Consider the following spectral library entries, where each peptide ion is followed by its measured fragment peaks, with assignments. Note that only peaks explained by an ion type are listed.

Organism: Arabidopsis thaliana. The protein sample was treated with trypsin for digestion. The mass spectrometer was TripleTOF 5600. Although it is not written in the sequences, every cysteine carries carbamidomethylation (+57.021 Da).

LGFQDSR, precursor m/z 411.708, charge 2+
	120.082 [25] <imm(F)>
	158.094 [4] <y1-NH3>
	171.116 [3] <b2>
	175.118 [7] <y1>
	177.102 [8] <internal-GF-CO>
	205.099 [4] <internal-GF>
	487.225 [2] <y4-H2O>
	488.216 [5] <y4-NH3>
	505.233 [23] <y4>
	634.283 [2] <y5-H2O>
	652.305 [30] <y5>
	691.308 [1] <y6-H2O>
	692.302 [5] <y6-NH3>
	709.327 [100] <y6>
Estimated probability: 0.85
Alternative assignments: LGFDQSR | 0.10

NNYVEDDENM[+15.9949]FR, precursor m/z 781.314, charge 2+
	229.090 [31] <b2>
	322.185 [9] <y2>
	375.134 [16] <b3-NH3>
	392.155 [49] <b3>
	491.223 [14] <b4>
	583.266 [9] <y4>
	772.317 [13] <precursor-H2O++>
	772.794 [19] <precursor-NH3++>
	827.341 [19] <y6>
	942.379 [35] <y7>
	1007.402 [17] <y8-CH4SO>
	1071.396 [100] <y8>
	1170.463 [68] <y9>
	1333.532 [27] <y10>
Estimated probability: 0.99

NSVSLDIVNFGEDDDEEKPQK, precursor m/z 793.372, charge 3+
	174.084 [12] <a2>
	187.108 [12] <internal-SV>
	201.123 [19] <internal-SL>
	301.150 [70] <b3>
	319.138 [19] <internal-NFG>
	370.178 [25] <b4-H2O>
	372.231 [37] <y3>
	483.263 [19] <b5-H2O>
	629.365 [19] <y5>
	775.832 [19] <y13++>
	787.369 [31] <precursor-H2O+++>
	787.690 [19] <precursor-NH3+++>
	881.910 [31] <y15++>
	939.406 [62] <y16++>
	995.962 [37] <y17++>
	1039.497 [100] <y18++>
	1089.009 [12] <y19++>
	1103.482 [12] <y9>
	1550.671 [62] <y13>
	1649.727 [19] <y14>
	1860.785 [11] <b17-H2O>
Estimated probability: 0.99

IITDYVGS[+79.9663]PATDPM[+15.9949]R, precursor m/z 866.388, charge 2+
	199.178 [14] <a2>
	217.079 [21] <internal-TD>
	227.174 [21] <b2>
	419.207 [57] <y3>
	493.227 [14] <internal-ITDY>
	606.304 [29] <b5>
	705.374 [29] <b6>
	753.304 [14] <y13++>
	803.367 [64] <y7>
	817.391 [36] <precursor-H3PO4++>
	831.429 [21] <b8-H3PO4>
	857.391 [21] <precursor-H2O++>
	929.409 [79] <b8>
	999.522 [21] <b10-H3PO4>
	1027.374 [100] <y9>
	1062.463 [14] <y10-CH4SO>
	1180.547 [14] <b11-H2O>
	1215.601 [16] <b12-H3PO4>
	1404.537 [21] <y12>
	1505.606 [14] <y13>
Estimated probability: 0.90
Alternative assignments: IITDYVGSPAT[+79.9663]DPM[+15.9949]R | 0.10